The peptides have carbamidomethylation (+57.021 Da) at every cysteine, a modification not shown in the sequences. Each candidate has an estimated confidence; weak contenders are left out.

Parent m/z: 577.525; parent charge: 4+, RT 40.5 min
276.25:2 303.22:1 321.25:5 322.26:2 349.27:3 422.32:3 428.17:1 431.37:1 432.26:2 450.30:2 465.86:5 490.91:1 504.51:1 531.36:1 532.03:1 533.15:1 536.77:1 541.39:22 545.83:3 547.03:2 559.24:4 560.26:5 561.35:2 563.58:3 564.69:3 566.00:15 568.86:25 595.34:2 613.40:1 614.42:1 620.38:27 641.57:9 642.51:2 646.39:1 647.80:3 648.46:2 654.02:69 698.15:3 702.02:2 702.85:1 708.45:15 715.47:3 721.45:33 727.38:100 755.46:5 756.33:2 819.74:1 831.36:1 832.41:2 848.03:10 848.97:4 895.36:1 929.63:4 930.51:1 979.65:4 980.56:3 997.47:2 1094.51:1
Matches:
- GAGYTYGQDISEHFNHVNGLK	99%
PTMs: none | Formula: C102H147N29O33 | Matched intensity: 62% | Backbone bonds with an ion: 7 of 20 | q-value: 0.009
Interpreted peaks: 641.57 is y11++; 698.15 is y12++; 465.86 is y12+++; 848.03 is y15++; 566.00 is y15+++; 929.63 is y16++; 654.02 is y17+++; 708.45 is y18+++; 727.38 is y19+++; 349.27 is b4; 450.30 is b5; 321.25 is a4; 620.38 is y16+++ or b17-H2O+++

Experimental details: Material from Chlamydomonas reinhardtii was analysed. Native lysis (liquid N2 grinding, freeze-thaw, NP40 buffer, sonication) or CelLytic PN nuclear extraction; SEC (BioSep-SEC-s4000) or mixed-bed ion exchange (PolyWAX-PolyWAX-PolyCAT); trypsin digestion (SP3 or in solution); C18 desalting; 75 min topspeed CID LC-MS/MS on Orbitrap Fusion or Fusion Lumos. Sample conditions: run type: fraction series; material: whole cells; fraction: 50. Cleaved with trypsin. Fragmentation: CID. Expect fragment mass errors of up to 0.5 m/z.